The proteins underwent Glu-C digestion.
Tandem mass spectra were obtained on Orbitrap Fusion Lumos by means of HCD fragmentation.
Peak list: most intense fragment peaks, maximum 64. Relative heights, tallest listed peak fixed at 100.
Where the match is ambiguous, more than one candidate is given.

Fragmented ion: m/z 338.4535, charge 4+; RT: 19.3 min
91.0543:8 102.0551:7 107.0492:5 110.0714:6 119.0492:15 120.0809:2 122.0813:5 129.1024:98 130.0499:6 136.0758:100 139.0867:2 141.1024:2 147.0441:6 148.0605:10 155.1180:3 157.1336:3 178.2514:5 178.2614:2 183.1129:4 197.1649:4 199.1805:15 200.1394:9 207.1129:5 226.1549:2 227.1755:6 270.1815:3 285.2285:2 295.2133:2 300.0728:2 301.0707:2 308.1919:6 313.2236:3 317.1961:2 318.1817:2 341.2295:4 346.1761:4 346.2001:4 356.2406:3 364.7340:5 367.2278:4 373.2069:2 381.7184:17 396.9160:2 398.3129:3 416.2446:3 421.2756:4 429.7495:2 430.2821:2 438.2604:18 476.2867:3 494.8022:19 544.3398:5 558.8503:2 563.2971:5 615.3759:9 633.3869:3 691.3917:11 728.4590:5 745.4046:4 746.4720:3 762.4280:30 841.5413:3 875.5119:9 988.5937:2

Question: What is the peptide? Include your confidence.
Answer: YAKLLAKRMKE
Assignment confidence: 99%
Also possible: -

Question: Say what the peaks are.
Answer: 136.0758 imm(Y), 762.4280 y6, 494.8022 y8 2+, 438.2604 y7 2+, 381.7184 y6 2+, 199.1805 int. LL-CO, 691.3917 y5, 148.0605 y1, 200.1394 int. AK, 875.5119 y7, 102.0551 imm(E), 227.1755 int. LL, 130.0499 y1-H2O, 563.2971 y4, 207.1129 a2, 544.3398 int. KRMK, 346.1761 b3-NH3, 745.4046 y6-NH3, 346.2001 y5 2+, 416.2446 int. KRM, 313.2236 int. AKL, 476.2867 b4, 356.2406 int. AKR, 558.8503 y9 2+, 988.5937 y8, 429.7495 y7-NH3 2+, 373.2069 y6-NH3 2+